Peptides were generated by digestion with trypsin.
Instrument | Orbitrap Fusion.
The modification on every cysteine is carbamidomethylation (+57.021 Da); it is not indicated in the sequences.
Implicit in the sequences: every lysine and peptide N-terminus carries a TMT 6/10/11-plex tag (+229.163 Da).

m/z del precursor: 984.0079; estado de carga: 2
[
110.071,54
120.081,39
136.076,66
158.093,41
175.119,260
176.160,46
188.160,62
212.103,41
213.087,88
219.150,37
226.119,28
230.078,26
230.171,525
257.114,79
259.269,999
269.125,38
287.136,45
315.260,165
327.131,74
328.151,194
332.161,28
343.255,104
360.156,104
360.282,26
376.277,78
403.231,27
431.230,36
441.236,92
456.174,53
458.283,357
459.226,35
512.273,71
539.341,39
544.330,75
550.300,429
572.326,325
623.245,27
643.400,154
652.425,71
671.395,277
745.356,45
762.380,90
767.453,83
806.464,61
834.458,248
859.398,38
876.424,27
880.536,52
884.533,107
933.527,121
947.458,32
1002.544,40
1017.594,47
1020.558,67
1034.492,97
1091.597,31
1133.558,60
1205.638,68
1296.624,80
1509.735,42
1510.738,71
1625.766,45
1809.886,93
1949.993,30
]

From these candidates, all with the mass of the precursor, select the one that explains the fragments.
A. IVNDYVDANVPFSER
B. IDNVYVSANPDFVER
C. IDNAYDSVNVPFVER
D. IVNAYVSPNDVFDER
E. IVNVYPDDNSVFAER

Choice B, IDNVYVSANPDFVER. Counting the matched b and y ions gives 8 for A, 19 for B, 7 for C, 2 for D and 2 for E.

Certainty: secure, 99%
Labelled peaks: F immonium (120.081), Y immonium (136.076), y1-17 (158.093), y1 (175.119), int. NP (212.103), int. PD (213.087), int. DN (230.078), intact tag (230.171), y2-17 (287.136), a1 (315.260), int. NPD (327.131), b1 (343.255), int. PDF (360.156), y3 (403.231), b2 (458.283), int. PDFV (459.226), a3 (544.330), y4 (550.300), b3 (572.326), a4 (643.400), b4 (671.395), y6-17 (745.356), y6 (762.380), a5 (806.464), b5 (834.458), y7-17 (859.398), y7 (876.424), b6 (933.527), y8 (947.458), b7-18 (1002.544), b7 (1020.558), y9 (1034.492), b8 (1091.597), y10 (1133.558), b9 (1205.638), y11 (1296.624), y13 (1509.735), y13 isotope (1510.738)